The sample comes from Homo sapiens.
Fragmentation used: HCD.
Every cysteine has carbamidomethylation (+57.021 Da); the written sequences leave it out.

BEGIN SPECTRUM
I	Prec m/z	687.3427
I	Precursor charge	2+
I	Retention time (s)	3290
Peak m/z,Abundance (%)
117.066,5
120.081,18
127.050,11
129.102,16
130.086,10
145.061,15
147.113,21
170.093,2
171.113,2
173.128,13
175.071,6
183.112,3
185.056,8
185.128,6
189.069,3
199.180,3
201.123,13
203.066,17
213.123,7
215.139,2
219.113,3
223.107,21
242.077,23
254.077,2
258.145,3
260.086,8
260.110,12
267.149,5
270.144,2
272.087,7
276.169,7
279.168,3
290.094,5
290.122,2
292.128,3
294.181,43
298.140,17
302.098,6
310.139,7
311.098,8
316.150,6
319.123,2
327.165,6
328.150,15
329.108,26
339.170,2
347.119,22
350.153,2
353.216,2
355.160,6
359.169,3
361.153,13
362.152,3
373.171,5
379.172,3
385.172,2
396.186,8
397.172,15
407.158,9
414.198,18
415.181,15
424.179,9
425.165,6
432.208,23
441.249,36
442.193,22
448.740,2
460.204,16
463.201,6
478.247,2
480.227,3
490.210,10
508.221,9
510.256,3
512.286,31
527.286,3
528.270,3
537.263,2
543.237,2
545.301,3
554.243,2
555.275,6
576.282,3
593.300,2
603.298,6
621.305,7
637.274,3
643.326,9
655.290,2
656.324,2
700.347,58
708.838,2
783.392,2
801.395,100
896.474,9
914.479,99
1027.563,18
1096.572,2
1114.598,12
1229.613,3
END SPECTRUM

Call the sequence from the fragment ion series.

Since the precursor at m/z 687.3427 has charge 2+, its neutral mass is 1372.671 Da.

Reading from the C-terminal end, the y series starts at water plus a proton (19.018):
y1 147.113: +128.095 = K
y2 294.181: +147.068 = F
y3 441.249: +147.068 = F
y4 512.286: +71.037 = A
y5 643.326: +131.040 = M
y6 700.347: +57.021 = G
y7 801.395: +101.048 = T
y8 914.479: +113.084 = L/I
y9 1027.563: +113.084 = L/I
y10 1114.598: +87.035 = S
y11 1229.613: +115.015 = D
MH+ minus the last y ion: 144.07 = a gap (could be G + S, in either order)

The b-ion series, read from the N-terminus, with a start of 1.007 (one proton):
b2 145.061: +144.054 = a gap (could be G + S, in either order)
b3 260.086: +115.025 = D
b4 347.119: +87.033 = S
b5 460.204: +113.085 = L/I

From these steps alone: <144.054>DSLLTGMAFFK. L is written for L/I.

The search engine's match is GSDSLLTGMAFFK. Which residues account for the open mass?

- GS: calculated 144.053, observed 144.054
Total: 1372.670 Da calculated, 1372.671 Da from the precursor.

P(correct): 0.99
Peak identities:
a2 117.066
imm. F 120.081
b2-H2O 127.050
y1-H2O 129.102
y1-NH3 130.086
b2 145.061
y1 147.113
int. SL-CO 173.128
int. SD-CO 175.071
int. SL-H2O 183.112
int. SD-H2O 185.056
int. GM 189.069
int. SL 201.123
int. SD 203.066
int. LT 215.139
int. AF 219.113
b3-H2O 242.077
b3 260.086
y2-H2O 276.169
y2 294.181
int. DSL-H2O 298.140
int. DSL 316.150
a4 319.123
b4-H2O 329.108
b4 347.119
int. MAF 350.153
int. TGMA 361.153
a5 432.208
y3 441.249
b5-H2O 442.193
y8-H2O^2 448.740
b5 460.204
y4 512.286
b6-H2O 555.275
y5 643.326
b7-H2O 656.324
y6 700.347
y7-H2O 783.392
y7 801.395
y8-H2O 896.474
y8 914.479
y9 1027.563
y10 1114.598
y11 1229.613